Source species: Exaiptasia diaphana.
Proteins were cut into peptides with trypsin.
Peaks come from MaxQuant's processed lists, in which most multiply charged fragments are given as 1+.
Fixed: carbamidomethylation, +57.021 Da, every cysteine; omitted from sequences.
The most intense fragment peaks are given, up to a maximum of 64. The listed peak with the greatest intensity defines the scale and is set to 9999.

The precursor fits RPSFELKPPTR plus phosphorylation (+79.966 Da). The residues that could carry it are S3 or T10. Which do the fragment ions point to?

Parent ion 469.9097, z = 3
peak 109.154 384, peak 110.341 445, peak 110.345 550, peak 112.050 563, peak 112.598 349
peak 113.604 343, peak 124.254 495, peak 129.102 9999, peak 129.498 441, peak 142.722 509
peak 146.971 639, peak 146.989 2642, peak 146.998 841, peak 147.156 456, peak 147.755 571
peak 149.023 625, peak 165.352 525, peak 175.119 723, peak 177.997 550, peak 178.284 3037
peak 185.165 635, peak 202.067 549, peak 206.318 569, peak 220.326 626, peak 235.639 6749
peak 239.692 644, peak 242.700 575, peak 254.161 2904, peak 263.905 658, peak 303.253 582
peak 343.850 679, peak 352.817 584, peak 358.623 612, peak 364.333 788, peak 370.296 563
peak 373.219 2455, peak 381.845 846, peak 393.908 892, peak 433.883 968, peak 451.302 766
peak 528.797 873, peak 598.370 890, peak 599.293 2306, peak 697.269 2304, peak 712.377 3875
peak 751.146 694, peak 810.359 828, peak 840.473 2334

The answer is S3, corresponding to RPS[Phospho]FELKPPTR. Compatible with y4++ at 235.639, y3 at 373.219 and b5 at 697.269: S3. Not compatible: T10.

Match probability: 99%
Assignments:
- y1, 175.119
- y3, 373.219
- y4++, 235.639
- y5, 598.370
- b2, 254.161
- b5, 697.269
- b6, 810.359
- y9-H3PO4++, 528.797
- b5-H3PO4, 599.293
- b6-H3PO4, 712.377
- b7-H3PO4, 840.473